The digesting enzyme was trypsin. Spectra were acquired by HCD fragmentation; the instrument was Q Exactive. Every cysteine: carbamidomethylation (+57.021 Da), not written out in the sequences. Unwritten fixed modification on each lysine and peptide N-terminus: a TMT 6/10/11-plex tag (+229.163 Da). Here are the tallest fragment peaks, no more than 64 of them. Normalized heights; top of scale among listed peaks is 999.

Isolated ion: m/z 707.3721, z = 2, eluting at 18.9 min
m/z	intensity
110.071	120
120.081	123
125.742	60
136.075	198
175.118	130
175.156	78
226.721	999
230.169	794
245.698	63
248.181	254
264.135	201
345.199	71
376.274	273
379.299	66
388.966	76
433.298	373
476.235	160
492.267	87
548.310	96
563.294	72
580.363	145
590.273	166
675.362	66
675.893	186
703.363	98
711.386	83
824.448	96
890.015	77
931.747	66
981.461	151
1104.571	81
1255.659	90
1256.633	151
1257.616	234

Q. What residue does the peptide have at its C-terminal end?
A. Lysine, symbol K.

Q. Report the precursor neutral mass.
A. 1412.730 Da, i.e. (m/z − 1.00728) × 2.

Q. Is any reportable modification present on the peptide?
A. Negative.

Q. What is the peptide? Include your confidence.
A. MDNIYDGK, probability 0.99

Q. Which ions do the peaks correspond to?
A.
y1: 376.274
y2: 433.298
y3: 548.310
y4: 711.386
y5: 824.448
b2: 476.235
b3: 590.273
b4: 703.363
b6: 981.461
a4: 675.362
immonium Y: 136.075
cleaved tag: 230.169